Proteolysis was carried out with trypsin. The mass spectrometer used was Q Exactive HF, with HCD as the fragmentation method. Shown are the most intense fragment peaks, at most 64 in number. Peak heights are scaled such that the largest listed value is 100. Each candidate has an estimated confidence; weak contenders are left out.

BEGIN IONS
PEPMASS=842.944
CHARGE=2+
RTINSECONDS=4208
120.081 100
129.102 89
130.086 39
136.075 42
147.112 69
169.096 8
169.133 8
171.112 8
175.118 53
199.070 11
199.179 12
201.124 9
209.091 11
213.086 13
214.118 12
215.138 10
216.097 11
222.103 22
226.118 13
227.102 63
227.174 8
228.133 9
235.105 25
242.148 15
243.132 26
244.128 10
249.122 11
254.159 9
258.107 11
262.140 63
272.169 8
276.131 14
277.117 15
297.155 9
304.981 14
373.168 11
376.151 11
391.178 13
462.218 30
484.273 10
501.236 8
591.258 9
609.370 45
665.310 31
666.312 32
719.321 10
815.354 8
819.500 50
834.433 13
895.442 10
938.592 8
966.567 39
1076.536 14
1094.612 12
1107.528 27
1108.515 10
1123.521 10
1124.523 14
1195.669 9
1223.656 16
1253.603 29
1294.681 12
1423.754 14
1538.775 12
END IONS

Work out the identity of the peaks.
* 147.112 = y1 +K
* 262.140 = y2 +D
* 391.178 = y3 +E
* 462.218 = y4 +A
* 591.258 = y5 +E
* 719.321 = y6 +Q
* 1076.536 = y9 +PLF
* 254.159 = b2 +RP
* 609.370 = b5 +EIL
* 819.500 = b7 +PL
* 966.567 = b8 +F
* 1094.612 = b9 +Q
* 1223.656 = b10 +E
* 1423.754 = b12 +AE
* 1538.775 = b13 +D
* 129.102 = y1-H2O
* 130.086 = y1-NH3
* 244.128 = y2-H2O
* 373.168 = y3-H2O
* 1195.669 = a10
* 834.433 = precursor-NH3++
* 199.179 = int IL-CO
* 209.091 = int PE-H2O
* 215.138 = int EI-CO
* 227.102 = int PE
* 227.174 = int IL
* 243.132 = int EI
* 258.107 = int QE
* 276.131 = int FQ
* 120.081 = imm F

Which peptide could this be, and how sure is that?
RPEILPLFQEAEDK (confidence 99%)